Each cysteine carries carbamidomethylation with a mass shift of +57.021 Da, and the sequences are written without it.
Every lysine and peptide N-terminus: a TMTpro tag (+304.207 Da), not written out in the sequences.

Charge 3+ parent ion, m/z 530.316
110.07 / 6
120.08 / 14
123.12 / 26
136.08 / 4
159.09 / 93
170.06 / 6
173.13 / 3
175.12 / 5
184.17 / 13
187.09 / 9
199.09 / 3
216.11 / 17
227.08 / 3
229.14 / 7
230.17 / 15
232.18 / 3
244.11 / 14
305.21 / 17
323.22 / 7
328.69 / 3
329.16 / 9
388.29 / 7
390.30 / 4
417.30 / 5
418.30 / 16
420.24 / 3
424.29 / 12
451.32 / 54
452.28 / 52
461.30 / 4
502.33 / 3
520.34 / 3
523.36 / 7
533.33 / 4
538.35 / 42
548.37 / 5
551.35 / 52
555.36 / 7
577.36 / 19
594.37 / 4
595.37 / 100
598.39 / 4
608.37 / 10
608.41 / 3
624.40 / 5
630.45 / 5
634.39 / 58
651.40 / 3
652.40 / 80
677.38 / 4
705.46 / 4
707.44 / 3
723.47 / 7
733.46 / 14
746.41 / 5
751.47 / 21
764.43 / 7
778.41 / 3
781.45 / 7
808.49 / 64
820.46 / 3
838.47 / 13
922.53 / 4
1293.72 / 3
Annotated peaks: 451.32 y_1, 538.35 y_2, 595.37 y_3, 781.45 y_4, 838.47 y_5, 452.28 b_1, 551.35 b_2, 652.40 b_3, 751.47 b_4, 808.49 b_5, 520.34 y_2-H2O, 577.36 y_3-H2O, 764.43 y_4-NH3, 820.46 y_5-H2O, 634.39 b_3-H2O, 733.46 b_4-H2O, 424.29 a_1, 523.36 a_2, 624.40 a_3, 723.47 a_4, 216.11 internal-GW-CO, 244.11 internal-GW, 120.08 Imm-F, 159.09 Imm-W, 305.21 intact tag
Sequence: FVTVGWGSK (confident, 99%)
Chemical formula: C63[13C]14H119N13[15N]4O18
Monoisotopic mass: 1587.9270 Da
Share of listed intensity explained: 77%
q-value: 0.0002
From protein: Elongator complex protein 1 (Elp1, Q7TT37)
Position in protein: 158-166
Organism: Mus musculus
Order not shown by the fragments: none

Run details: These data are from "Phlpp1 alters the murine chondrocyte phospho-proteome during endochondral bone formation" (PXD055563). Species sampled: Mus musculus. The sample: material: chondrocytes; extract: total protein (unenriched); fraction: 01. Proteolytic enzyme: trypsin. Tandem mass spectra were obtained on Orbitrap Fusion Lumos.